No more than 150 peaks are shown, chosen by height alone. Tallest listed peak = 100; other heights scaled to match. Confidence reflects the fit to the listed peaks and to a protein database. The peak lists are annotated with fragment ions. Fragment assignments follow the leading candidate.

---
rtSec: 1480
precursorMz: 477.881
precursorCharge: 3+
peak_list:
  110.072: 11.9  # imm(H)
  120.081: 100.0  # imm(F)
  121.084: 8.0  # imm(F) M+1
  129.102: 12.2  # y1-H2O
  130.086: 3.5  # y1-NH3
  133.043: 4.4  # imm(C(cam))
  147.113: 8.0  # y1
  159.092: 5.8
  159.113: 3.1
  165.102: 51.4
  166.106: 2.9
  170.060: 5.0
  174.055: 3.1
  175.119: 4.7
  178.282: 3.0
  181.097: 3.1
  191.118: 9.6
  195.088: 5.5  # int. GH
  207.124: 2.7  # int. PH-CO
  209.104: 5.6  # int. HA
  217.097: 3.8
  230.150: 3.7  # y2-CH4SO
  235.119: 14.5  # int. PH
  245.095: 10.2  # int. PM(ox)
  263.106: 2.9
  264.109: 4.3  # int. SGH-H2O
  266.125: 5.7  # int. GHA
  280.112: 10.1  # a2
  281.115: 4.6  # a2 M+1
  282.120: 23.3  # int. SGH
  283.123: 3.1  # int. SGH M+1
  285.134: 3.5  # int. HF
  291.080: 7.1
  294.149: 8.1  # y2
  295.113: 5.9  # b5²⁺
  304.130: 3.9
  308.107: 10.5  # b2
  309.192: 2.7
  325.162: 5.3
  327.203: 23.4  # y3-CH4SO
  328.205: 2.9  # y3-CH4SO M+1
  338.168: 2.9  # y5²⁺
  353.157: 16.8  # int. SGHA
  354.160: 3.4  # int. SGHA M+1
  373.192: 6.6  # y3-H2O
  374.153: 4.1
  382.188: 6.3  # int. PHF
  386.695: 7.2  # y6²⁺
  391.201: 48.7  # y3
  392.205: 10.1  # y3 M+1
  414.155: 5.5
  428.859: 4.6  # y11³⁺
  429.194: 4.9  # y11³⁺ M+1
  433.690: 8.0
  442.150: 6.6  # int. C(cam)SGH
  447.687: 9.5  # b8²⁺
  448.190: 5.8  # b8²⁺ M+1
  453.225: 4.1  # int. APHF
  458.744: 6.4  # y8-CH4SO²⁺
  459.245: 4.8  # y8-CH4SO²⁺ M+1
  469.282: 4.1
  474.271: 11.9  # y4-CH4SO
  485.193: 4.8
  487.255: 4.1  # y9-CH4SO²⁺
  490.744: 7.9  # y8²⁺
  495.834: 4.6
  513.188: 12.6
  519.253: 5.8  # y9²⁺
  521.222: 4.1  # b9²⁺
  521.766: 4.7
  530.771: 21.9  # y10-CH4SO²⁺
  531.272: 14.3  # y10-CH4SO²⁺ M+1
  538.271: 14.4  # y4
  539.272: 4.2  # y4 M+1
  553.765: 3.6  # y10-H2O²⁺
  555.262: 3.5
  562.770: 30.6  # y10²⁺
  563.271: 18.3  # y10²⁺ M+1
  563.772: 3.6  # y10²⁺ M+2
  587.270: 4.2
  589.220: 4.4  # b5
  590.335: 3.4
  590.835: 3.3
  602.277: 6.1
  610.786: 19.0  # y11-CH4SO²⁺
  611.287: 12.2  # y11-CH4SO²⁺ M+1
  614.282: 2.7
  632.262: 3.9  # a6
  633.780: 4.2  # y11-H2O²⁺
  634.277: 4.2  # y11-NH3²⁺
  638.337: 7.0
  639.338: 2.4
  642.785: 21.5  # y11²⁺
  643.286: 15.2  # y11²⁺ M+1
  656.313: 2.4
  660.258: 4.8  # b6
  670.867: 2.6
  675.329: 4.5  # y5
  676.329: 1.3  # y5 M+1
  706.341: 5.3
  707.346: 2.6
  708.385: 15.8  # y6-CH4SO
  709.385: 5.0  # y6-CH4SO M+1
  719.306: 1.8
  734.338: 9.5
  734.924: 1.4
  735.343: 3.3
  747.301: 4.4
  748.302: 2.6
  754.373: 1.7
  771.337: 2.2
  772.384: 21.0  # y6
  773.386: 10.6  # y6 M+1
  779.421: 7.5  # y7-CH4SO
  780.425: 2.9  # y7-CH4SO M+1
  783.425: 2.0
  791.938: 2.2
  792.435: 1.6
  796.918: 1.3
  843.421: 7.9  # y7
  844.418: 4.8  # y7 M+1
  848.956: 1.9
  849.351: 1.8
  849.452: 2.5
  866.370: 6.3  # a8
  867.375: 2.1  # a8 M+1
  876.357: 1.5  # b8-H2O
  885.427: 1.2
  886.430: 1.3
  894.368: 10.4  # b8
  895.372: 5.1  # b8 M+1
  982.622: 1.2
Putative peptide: FC(cam)SGHAPHFPM(ox)K
Assignment confidence: 0.99
Other candidates: none in contention
Mods: carbamidomethylation on C2 and oxidation on M11
Molecular formula: C64H90N18O16S2
Theoretical neutral mass: 1430.6224 Da
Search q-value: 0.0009
From protein: Striatin-interacting protein 1 (STRIP1, Q5VSL9)
Protein positions: 273-284
Protein's organism: Homo sapiens

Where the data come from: The biological material was derived from Homo sapiens. Sample conditions: run type: fraction series; material: purified dynactin complex from brain; treatment: BS3 crosslinking; dose: 1.5 mM BS3; time: 2 hours crosslinking at 4 °C; extract: strong cation exchange crosslink enrichment; fraction: SCX fractions 22-23. Digestion enzyme: trypsin. The measurements were made on Orbitrap Fusion Lumos.